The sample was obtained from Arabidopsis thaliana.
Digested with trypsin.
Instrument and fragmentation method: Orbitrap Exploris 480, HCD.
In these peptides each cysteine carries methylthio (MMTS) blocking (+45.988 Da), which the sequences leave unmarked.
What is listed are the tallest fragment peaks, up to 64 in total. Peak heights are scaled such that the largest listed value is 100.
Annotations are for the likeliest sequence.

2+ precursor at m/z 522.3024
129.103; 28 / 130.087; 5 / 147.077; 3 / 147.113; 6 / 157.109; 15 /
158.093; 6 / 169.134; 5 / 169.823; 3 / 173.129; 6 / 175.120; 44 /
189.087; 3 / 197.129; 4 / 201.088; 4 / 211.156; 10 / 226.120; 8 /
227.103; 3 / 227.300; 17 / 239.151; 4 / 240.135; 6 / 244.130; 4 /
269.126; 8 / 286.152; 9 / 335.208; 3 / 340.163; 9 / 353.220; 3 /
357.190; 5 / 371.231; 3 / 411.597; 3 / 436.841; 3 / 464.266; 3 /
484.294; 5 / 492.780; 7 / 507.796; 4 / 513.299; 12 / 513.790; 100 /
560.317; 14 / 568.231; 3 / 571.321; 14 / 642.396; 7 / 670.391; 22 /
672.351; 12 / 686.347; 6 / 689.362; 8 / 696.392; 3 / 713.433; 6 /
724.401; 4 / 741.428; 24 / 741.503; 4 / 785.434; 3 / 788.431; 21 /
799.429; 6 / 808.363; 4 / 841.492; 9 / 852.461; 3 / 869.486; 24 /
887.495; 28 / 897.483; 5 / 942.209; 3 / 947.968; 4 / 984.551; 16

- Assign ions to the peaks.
  175.120: y1; 560.317: y5; 689.362: y6; 788.431: y7; 887.495: y8; 484.294: b4; 571.321: b5; 670.391: b6; 741.428: b7; 869.486: b8; 157.109: y1-H2O; 158.093: y1-NH3; 286.152: y2-NH3; 357.190: y3-NH3; 239.151: b2-NH3; 724.401: b7-NH3; 852.461: b8-NH3; 642.396: a6; 713.433: a7; 841.492: a8; 513.299: precursor-H2O^2; 513.790: precursor-NH3^2

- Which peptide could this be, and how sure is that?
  {"RVVESVAQR": 0.99}